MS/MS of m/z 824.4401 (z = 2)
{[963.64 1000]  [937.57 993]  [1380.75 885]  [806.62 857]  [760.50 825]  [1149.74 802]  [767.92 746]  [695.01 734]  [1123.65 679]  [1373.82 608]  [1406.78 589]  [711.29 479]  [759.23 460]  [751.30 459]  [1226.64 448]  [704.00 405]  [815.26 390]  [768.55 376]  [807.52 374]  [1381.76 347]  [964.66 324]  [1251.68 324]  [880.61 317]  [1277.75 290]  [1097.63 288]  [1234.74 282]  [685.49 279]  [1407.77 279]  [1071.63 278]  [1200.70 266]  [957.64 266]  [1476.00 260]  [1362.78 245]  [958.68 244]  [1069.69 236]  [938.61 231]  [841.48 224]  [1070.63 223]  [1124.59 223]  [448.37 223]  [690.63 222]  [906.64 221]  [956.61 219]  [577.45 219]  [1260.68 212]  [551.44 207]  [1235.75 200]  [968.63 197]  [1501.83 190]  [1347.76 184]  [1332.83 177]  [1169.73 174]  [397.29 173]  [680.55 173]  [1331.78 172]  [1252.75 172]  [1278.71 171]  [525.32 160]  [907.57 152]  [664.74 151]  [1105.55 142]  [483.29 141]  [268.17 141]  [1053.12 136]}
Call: (+26)-IKEQWGSLEEFKK
Conf.: moderate
Observed mass: 1646.866 Da
Interpreted peaks: {"268.17": "b2", "397.29": "b3", "525.32": "b4", "551.44": "y4", "680.55": "y5", "768.55": "b6", "815.26": "parent-18^2", "880.61": "y7", "937.57": "y8", "938.61": "y8 iso1", "968.63": "b8", "1097.63": "b9", "1123.65": "y9", "1124.59": "y9 iso1", "1226.64": "b10", "1234.74": "y10-17", "1235.75": "y10-17 iso1", "1251.68": "y10", "1252.75": "y10 iso1", "1362.78": "y11-18", "1373.82": "b11", "1380.75": "y11", "1381.76": "y11 iso1", "1501.83": "b12"}

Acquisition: Species sampled: Staphylococcus aureus subsp. aureus str. Newman. Conditions of this sample: strain: Newman; material: cells; medium: chemically defined medium without methionine; treatment: methionine addition after methionine deprivation; dose: 10 mM methionine. enzyme=trypsin. Expect fragment mass errors of up to 0.5 m/z.